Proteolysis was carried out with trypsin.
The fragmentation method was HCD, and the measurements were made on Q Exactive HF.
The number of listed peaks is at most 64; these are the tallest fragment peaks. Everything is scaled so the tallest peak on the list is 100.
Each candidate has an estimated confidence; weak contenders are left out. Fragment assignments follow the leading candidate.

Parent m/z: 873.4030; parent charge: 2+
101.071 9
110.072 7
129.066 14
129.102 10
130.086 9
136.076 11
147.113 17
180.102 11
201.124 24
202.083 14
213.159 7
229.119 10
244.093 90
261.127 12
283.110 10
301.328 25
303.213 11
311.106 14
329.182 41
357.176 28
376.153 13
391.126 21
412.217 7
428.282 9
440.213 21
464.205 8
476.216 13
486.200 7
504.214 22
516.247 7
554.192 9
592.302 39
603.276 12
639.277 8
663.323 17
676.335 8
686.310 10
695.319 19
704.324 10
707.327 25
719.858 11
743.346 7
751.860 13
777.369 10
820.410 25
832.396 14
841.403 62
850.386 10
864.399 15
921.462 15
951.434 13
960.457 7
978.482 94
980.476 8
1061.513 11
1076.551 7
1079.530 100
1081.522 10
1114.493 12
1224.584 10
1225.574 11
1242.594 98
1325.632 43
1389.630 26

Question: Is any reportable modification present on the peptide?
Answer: Yes, report oxidation on M5.

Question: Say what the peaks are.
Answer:
y1 +K	147.113
y2 +R	303.213
y4 +CW	592.302
y5 +D	707.327
y6 +L	820.410
y7 +T	921.462
y8 +G	978.482
y9 +T	1079.530
y10 +Y	1242.594
y11 +M[+15.9949]	1389.630
y11++	695.319
y12++ +I	751.860
b2 +GA	129.066
b3 +D	244.093
b4 +I	357.176
b5 +M[+15.9949]	504.214
y1-H2O	129.102
y1-NH3	130.086
y9-H2O	1061.513
y10-H2O	1224.584
y10-NH3	1225.574
y11-CH4SO	1325.632
y11-CH4SO++	663.323
y11-H2O++	686.310
y12-CH4SO++	719.858
y12-NH3++	743.346
b5-CH4SO	440.213
b5-H2O	486.200
b6-CH4SO	603.276
b7-CH4SO	704.324
a2	101.071
a4	329.182
a5	476.216
precursor-CH4SO++	841.403
precursor-H2O++	864.399
internal-DI-CO	201.124
internal-DI	229.119
internal-IM[+15.9949]	261.127
internal-M[+15.9949]Y-CO	283.110
internal-M[+15.9949]Y	311.106
internal-DIM[+15.9949]	376.153
immonium Y	136.076

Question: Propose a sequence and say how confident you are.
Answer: GADIM[+15.9949]YTGTLDCWRK
Confidence in the match: 0.99

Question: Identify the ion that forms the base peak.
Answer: m/z 1079.530 is due to y9, that is, the last 9 residues (TGTLDCWRK), charge 1+.

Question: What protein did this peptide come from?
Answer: ADP/ATP translocase 1 (Slc25a4, P48962), residues 246 to 260.

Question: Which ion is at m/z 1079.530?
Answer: Ion: y9. m/z: 1079.530. Corresponds to the last 9 residues (TGTLDCWRK), charge 1+.

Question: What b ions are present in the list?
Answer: b2, b3, b4 and b5.